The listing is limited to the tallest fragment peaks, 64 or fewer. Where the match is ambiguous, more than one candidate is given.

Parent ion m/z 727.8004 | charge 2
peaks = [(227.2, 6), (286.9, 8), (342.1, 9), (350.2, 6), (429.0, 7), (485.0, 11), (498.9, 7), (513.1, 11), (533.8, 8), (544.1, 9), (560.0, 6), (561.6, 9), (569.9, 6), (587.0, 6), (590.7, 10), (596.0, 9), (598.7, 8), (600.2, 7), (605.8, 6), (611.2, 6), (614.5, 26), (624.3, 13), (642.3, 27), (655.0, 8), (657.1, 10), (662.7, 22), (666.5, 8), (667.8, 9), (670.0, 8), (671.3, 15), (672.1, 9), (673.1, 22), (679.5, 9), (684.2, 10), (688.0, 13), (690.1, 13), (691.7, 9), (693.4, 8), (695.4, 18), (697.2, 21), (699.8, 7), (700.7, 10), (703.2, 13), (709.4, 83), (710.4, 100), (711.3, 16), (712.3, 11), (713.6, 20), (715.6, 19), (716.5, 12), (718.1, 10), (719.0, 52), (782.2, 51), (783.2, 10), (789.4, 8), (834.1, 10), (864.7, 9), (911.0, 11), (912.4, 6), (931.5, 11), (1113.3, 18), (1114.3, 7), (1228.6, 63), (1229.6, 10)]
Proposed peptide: IIDSDEGPEC(mmts)HPP [99%]
Modified residues: methylthio (MMTS) blocking on C10
Elemental formula: C60H91N15O23S2
Monoisotopic mass: 1453.5854 Da
Error: +0.6 ppm
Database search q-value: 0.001
From protein: Desmocollin-1 (DSC1, Q08554)
Protein's organism: Homo sapiens
Ions assigned:
y3 +HPP 350.2
y4 +C(mmts) 498.9
y7 +GPE 782.2
y8 +E 911.0
y10 +SD 1113.3
y11 +D 1228.6
y12(2+) +I 671.3
b2 +II 227.2
b3 +D 342.1
b4 +S 429.0
b5 +D 544.1
b6 +E 673.1
y5-NH3 611.2
y11-H2O(2+) 605.8
b6-H2O 655.0
prec-H2O(2+) 719.0
y7 M+1 783.2
y10 M+1 1114.3
y11 M+1 1229.6

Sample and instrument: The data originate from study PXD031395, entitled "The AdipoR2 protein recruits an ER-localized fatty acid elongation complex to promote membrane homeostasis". The study covers Caenorhabditis elegans and Homo sapiens. Sample details: material: whole worms; genotype: HA::PAQR-2 (endogenous tag); extract: anti-HA immunoprecipitate; method: Orbitrap Fusion, CID ion trap. The digesting enzyme was trypsin. The fragments were produced by CID. Fragment masses are of low resolution, good to about 0.5 m/z.